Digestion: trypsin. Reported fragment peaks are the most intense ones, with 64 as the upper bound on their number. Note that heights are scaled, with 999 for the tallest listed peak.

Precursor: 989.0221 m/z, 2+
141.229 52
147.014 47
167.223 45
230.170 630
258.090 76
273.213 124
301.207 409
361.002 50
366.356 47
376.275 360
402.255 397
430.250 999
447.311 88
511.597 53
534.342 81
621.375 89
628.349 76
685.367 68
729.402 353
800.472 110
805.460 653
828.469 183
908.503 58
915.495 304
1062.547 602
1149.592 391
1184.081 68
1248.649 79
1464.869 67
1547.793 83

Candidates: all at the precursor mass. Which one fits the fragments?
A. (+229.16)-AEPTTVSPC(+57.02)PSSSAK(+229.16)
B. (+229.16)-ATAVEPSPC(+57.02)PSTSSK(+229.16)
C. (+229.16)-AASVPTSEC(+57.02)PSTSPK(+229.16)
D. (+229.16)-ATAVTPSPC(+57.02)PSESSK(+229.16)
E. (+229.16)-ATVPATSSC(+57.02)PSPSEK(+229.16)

A

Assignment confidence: confident
Explained peaks: 230.170 intact tag, 258.090 PC(+57.02) internal, 273.213 a1, 301.207 b1, 376.275 y1, 402.255 a2, 430.250 b2, 447.311 y2, 534.342 y3, 621.375 y4, 628.349 b4, 729.402 b5, 800.472 a6, 805.460 y6, 828.469 b6, 915.495 b7, 1062.547 y8, 1149.592 y9, 1248.649 y10, 1547.793 y13